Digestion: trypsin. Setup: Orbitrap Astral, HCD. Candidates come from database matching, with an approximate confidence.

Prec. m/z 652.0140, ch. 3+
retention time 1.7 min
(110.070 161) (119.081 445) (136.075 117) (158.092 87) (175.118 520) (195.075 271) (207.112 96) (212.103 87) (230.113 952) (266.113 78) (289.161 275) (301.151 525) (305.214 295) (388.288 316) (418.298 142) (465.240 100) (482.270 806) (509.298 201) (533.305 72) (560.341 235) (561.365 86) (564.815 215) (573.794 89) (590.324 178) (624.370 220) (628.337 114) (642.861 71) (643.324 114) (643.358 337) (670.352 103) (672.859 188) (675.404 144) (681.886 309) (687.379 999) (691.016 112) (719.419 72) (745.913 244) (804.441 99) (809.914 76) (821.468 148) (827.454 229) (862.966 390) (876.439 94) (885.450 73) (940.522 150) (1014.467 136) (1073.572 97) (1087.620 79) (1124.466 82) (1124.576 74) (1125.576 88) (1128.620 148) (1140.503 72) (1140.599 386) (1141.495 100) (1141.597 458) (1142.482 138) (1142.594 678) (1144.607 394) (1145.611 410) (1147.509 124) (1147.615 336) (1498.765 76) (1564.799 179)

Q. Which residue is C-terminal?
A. R (arginine).

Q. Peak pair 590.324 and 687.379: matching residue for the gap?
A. The residue matching the gap of 97.055 is proline (P), residue mass 97.053.

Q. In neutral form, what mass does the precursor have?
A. Result 1953.020 Da; calc: (m/z − 1.00728) × 3.

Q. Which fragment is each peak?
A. 687.379 -> y7 | 230.113 -> b2 | 301.151 -> b3 | 175.118 -> y1 | 862.966 -> y13^2 | 681.886 -> y10^2 | 305.214 -> cleaved tag | 745.913 -> y11^2 | 560.341 -> y8^2 | 827.454 -> y12^2 | 624.370 -> y9^2 | 590.324 -> y6 | 136.075 -> imm Y | 670.352 -> y7-NH3 | 212.103 -> b2-H2O | 158.092 -> y1-NH3 | 533.305 -> y5

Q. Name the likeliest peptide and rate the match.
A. TQAYQDQK[+304.2071]PGTSGLR
ID confidence: 0.99

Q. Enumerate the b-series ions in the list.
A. b2 and b3.

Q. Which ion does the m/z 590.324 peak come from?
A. The signal at m/z 590.324 corresponds to y6, namely the last 6 residues (GTSGLR), charge 1+.